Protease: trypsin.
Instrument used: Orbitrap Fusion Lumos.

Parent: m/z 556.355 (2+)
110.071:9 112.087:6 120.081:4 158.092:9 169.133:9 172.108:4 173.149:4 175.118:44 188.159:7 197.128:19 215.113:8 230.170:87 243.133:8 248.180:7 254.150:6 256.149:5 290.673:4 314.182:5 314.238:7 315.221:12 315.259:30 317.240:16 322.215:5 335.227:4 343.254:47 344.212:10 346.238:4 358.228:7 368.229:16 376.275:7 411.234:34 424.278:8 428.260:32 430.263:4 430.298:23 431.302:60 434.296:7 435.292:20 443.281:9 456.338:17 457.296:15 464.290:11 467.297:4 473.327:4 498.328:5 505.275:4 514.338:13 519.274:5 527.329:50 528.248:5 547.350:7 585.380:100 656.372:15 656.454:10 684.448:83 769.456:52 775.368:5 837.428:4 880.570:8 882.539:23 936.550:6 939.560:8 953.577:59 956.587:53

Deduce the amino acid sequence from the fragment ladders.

The 2+ precursor ion, m/z 556.355, has neutral mass 1110.695 Da.

y series from the C-terminal end, starting value H2O + H+ (19.018):
y1 175.118: +156.100 = R
y ion 428.260: +253.142 = a gap that fits P + R (order open)
y ion 527.329: +99.069 = V
y ion 656.372: +129.043 = E
y ion 769.456: +113.084 = L/I
What is left from the last y ion to MH+: 342.25 = L/I with the terminal +229.16

b ladder, read from the N-terminal end, beginning with a proton (1.007):
b1 343.254: +342.247 = L/I with the terminal +229.16
b2 456.338: +113.084 = L/I
b3 585.380: +129.042 = E
b4 684.448: +99.068 = V
b6 880.570: +196.122 = a gap that fits P + V (order open)
Gap between the last b ion and the whole peptide (MH+, less water): 213.12 = a gap that fits G + R, or N + V (order open)

From b 880.570, y 175.118 and the neutral mass: 57.02 = G

Sequence with mass gaps: (tmt)-LLEV{196.122}GR. L is written for L/I.

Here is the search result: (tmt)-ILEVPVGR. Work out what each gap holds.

The gap of 196.122 is PV, calculated 196.121.
Calculated mass 1110.696 Da; observed 1110.695 Da.

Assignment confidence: 0.99
Assignments: 112.09 (imm. R-NH3), 158.09 (y1-NH3), 169.13 (int(VP-CO)), 175.12 (y1), 197.13 (int(VP)), 215.11 (y2-NH3), 230.17 (tag ion), 243.13 (int(LE)), 254.15 (int(PVG)), 314.18 (y3-NH3), 315.26 (a1), 343.25 (b1), 411.23 (y4-NH3), 428.26 (y4), 456.34 (b2), 527.33 (y5), 547.35 (precursor-H2O 2+), 585.38 (b3), 656.37 (y6), 656.45 (a4), 684.45 (b4), 769.46 (y7), 880.57 (b6)